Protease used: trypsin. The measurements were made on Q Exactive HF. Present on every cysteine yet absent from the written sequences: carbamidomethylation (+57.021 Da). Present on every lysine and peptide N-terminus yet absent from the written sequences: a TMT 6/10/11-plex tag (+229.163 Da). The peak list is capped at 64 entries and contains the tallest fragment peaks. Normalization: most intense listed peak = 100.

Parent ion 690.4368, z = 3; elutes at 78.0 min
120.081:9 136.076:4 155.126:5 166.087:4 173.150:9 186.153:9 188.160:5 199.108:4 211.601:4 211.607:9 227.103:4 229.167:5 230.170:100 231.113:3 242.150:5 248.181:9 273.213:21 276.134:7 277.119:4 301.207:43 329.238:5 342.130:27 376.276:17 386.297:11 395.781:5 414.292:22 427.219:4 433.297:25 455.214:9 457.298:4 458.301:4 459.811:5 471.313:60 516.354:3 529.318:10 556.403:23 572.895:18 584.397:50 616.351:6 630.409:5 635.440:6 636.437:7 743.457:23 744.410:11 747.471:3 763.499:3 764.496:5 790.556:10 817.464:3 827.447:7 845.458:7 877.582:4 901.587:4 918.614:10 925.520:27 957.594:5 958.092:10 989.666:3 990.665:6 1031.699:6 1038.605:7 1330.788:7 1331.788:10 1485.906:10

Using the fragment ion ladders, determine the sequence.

A precursor at m/z 690.4368 with charge 3+ means a neutral mass of 2068.289 Da.

y ladder as read from the C-terminus, with water plus a proton (19.018) as the base:
y1 376.276: +357.258 = K(+229.16)
y2 433.297: +57.021 = G
y3 790.556: +357.259 = K(+229.16)
y4 918.614: +128.058 = Q
y5 1031.699: +113.085 = L/I
y(n) 1485.906: +454.207 = a gap of unknown composition
MH+ - last y ion: 583.39 = a gap of unknown composition

b fragments, read from the N-terminus, starting with one proton (1.007):
b1 301.207: +300.200 = A with the terminal +229.16
b2 414.292: +113.085 = L/I
b3 471.313: +57.021 = G
b4 584.397: +113.084 = L/I
b(n) 925.520: +341.123 = a gap of unknown composition
b(n) 1038.605: +113.085 = L/I

These singly charged ions give only part of the sequence: ALGL<gap 341.123>LLQKGK. L stands for leucine or isoleucine, which have the same mass.

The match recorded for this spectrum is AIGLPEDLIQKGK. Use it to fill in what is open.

- PED: calculated 341.122, observed 341.123
The peptide's calculated mass is 2068.286 Da.

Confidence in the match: near certain
Identified fragments:
mz,ion
199.11,int(PE-CO)
227.10,int(PE)
230.17,tag ion
242.15,int(IQ)
273.21,a1+
301.21,b1+
342.13,int(PED)
376.28,y1+
386.30,a2+
395.78,y3++
414.29,b2+
433.30,y2+
455.21,int(LPED)
459.81,y4++
471.31,b3+
516.35,y5++
556.40,a4+
572.90,y6++
584.40,b4+
630.41,y7++
743.46,y9++
790.56,y3+
901.59,y4-NH3+
918.61,y4+
925.52,b7+
1031.70,y5+
1038.61,b8+
1485.91,y9+